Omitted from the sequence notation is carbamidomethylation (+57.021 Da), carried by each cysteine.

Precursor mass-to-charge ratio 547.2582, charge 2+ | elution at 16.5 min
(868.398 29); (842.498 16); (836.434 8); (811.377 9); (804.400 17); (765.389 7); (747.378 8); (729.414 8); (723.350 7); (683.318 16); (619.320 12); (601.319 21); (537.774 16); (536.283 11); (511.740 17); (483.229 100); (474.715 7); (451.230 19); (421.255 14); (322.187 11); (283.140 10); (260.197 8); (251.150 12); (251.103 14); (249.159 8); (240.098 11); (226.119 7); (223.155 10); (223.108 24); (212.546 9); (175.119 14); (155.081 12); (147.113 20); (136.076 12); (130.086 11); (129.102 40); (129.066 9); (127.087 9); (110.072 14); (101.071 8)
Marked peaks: y1 +R at 175.119; y2 +F at 322.187; y3 +V at 421.255; y4 +D at 536.283; y5 +M[Oxidation] at 683.318; y6 +Q at 811.377; y7 +G at 868.398; y8^2 +P at 483.229; y9^2 +G at 511.740; b2 +AG at 129.066; b3 +P at 226.119; b4 +G at 283.140; y5-CH4SO at 619.320; y6-CH4SO at 747.378; y7-CH4SO at 804.400; y8-CH4SO^2 at 451.230; y8-NH3^2 at 474.715; a2 at 101.071; GP-CO internal at 127.087; GP internal at 155.081
ID: AGPGQM[Oxidation]DVFR, probability 0.99
Mods: oxidation on M6
Monoisotopic mass: 1092.5022 Da
Intensity explained: 55%
Bonds covered: 9 of 9
Peptide ends: one end was not made by the enzyme

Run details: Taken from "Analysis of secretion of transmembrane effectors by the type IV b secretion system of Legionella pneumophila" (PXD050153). Organism(s): Legionella pneumophila. Protein cleavage by trypsin. Precursors were fragmented using HCD; instrument: Q Exactive.